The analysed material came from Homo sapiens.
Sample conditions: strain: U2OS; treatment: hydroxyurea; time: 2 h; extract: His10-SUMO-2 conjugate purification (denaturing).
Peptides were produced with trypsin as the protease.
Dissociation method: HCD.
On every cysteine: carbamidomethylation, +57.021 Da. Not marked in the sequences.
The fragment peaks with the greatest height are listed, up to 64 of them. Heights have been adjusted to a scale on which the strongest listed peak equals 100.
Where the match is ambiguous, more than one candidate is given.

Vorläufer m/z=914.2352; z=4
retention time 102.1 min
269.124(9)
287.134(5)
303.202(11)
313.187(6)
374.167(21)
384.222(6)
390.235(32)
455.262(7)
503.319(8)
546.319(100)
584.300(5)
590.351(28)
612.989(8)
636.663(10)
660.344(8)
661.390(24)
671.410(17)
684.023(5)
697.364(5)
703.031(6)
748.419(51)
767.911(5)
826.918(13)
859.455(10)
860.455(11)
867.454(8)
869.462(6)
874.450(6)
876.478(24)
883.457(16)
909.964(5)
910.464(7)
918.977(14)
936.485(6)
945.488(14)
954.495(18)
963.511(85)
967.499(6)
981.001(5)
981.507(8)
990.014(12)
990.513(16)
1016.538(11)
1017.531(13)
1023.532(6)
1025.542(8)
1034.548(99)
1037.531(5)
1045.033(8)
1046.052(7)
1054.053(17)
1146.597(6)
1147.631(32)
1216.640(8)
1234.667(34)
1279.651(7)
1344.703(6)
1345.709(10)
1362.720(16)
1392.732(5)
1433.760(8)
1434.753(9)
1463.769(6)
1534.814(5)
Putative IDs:
- TSANPLSTLSSHLSQQLAAAAGLAQSLASQSASISGVK with an M+1 precursor [90%]
Calculated mass: 3651.9068 Da
Matched intensity: 71%
Backbone bonds with an ion: 20 of 37
Organism: Homo sapiens
Order not shown by the fragments: T1-N4, P5-L6, S7-Q16, A21-L23, G36-K38
Peak assignments:
m/z 269.124: AQS-H2O internal
m/z 287.134: AQS internal
m/z 303.202: y3
m/z 313.187: QLA internal
m/z 374.167: b4
m/z 384.222: QLAA internal
m/z 390.235: y4
m/z 503.319: y5
m/z 584.300: b6
m/z 590.351: y6
m/z 661.390: y7
m/z 748.419: y8
m/z 826.918: b16++
m/z 859.455: y9-NH3
m/z 860.455: y9-NH3 isotope
m/z 867.454: b9-H2O
m/z 874.450: b17-H2O++
m/z 876.478: y9
m/z 883.457: b17++
m/z 909.964: b18-H2O++
m/z 910.464: b18-NH3++
m/z 918.977: b18++
m/z 954.495: b19++
m/z 963.511: y10
m/z 981.001: b20-H2O++
m/z 981.507: b20-NH3++
m/z 990.014: b20++
m/z 990.513: b20++ isotope
m/z 1016.538: y11-H2O
m/z 1017.531: y11-NH3
m/z 1034.548: y11
m/z 1045.033: b22-H2O++
m/z 1147.631: y12
m/z 1234.667: y13
m/z 1344.703: y14-H2O
m/z 1345.709: b28++
m/z 1362.720: y14
m/z 1433.760: y15
m/z 1434.753: y15 isotope